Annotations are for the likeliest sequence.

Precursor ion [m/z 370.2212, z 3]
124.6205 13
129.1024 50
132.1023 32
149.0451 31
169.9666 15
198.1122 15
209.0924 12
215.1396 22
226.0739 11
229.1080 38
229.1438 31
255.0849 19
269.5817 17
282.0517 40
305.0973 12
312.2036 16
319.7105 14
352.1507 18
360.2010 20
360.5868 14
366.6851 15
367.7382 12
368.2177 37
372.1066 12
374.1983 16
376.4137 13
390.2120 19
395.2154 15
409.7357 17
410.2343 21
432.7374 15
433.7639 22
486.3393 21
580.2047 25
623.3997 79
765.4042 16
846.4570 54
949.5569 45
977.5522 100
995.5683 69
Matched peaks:
ion	m/z
y1	132.1023
a2	215.1396
y5(2+)	312.2036
y6-NH3(2+)	367.7382
b6(2+)	390.2120
y7(2+)	433.7639
y4	486.3393
y5	623.3997
a8	949.5569
b8	977.5522
y8	995.5683
Shortlist:
* LEDKHRVVI: 99%
Modifications: none | Theoretical neutral mass: 1107.6400 Da | Precursor error: +1.6 ppm | Backbone bonds with an ion: 6 of 8 | Source protein: Mucin-2 (MUC2, Q02817) | Position in protein: 931-939 | Protein's organism: Homo sapiens

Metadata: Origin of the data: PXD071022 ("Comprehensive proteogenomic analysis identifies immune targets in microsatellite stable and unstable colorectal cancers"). Sample species: Homo sapiens. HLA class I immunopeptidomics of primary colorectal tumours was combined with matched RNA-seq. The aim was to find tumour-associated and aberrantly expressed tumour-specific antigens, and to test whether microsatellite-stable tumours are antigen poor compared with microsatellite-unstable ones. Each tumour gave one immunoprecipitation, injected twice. Was there a digestion step? No, the peptides were measured without protease treatment. The instrument used was Orbitrap Ascend.